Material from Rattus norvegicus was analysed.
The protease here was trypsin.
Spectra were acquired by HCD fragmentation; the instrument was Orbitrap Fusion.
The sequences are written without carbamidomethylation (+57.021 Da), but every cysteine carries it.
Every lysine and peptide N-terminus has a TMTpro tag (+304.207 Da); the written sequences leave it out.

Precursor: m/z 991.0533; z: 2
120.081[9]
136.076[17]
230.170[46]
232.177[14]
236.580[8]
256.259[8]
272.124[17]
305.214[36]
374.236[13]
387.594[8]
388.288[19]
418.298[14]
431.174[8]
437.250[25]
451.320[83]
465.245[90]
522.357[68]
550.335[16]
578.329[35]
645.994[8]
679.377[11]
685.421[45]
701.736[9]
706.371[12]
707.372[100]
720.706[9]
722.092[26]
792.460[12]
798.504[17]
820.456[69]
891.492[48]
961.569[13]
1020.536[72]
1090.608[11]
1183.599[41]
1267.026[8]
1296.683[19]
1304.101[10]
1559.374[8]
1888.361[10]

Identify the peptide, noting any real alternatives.
- CLELAEYLYAK (firm)

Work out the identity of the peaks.
Y immonium at 136.076, cleaved tag at 305.214, a1 at 437.250, y1 at 451.320, b1 at 465.245, y2 at 522.357, a2 at 550.335, b2 at 578.329, a3 at 679.377, y3 at 685.421, b3 at 707.372, a4 at 792.460, y4 at 798.504, b4 at 820.456, b5 at 891.492, y5 at 961.569, b6 at 1020.536, y6 at 1090.608, b7 at 1183.599, b8 at 1296.683

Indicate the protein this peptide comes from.
Glutamate decarboxylase 1 (Gad1, P18088), residues 482 to 492.

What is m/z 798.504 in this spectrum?
At m/z 798.504: y4, corresponding to the last 4 residues (LYAK), charge 1+.